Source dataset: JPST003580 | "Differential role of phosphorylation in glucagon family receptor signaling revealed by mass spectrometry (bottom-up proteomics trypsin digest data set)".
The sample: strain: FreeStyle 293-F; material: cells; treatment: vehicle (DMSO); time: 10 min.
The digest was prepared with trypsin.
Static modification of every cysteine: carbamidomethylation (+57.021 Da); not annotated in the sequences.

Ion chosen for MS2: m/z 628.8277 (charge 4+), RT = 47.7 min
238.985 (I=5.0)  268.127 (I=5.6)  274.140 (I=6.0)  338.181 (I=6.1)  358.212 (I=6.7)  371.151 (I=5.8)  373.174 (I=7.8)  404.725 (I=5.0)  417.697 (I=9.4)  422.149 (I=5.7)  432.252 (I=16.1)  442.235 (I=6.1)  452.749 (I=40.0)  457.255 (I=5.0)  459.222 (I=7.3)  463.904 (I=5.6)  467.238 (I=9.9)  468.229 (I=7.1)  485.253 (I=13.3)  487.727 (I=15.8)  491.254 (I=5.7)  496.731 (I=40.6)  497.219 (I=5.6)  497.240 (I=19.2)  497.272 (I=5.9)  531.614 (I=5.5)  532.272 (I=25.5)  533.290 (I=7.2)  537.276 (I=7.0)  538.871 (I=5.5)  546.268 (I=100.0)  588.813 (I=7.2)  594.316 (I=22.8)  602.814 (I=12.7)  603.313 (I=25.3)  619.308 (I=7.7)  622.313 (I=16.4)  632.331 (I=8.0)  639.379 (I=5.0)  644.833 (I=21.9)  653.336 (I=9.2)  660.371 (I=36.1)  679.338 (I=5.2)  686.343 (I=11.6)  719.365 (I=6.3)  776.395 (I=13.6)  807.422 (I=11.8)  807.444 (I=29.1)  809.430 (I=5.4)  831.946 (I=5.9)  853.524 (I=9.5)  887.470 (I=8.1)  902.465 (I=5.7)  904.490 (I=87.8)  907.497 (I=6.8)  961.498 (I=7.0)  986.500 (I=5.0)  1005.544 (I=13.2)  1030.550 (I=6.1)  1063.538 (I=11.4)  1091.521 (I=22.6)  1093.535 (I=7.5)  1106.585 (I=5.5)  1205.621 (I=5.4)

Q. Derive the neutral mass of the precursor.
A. Take the m/z, subtract 1.00728, multiply what remains by 4, and you get 2511.282 Da.

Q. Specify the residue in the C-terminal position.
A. Lysine, i.e. K.

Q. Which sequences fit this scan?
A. HFSIHPDTGVITTTTPFLDREK (very high, 99%)

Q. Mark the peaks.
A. y3 (432.252), y5 (660.371), y6 (807.444), y7 (904.490), y7^2+ (452.749), y8 (1005.544), y9 (1106.585), b4 (485.253), b5 (622.313), b6 (719.365), b7^2+ (417.697), b8^2+ (468.229), b9^2+ (496.731), b10 (1091.521), b10^2+ (546.268), b11^2+ (602.814), b12^2+ (653.336), y7-NH3 (887.470), b4-H2O (467.238), b8-H2O^2+ (459.222), b9-H2O^2+ (487.727), a4 (457.255), a5 (594.316), a10 (1063.538), internal SIH (338.181), internal PFL (358.212), internal DTGV (373.174)

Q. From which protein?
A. Desmocollin-1 (DSC1, Q08554), residues 293 to 314.

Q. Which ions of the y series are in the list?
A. y3, y5, y6, y7, y8 and y9.

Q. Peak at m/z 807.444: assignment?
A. m/z 807.444 is assigned as y6, that is, the last 6 residues (FLDREK), charge 1+.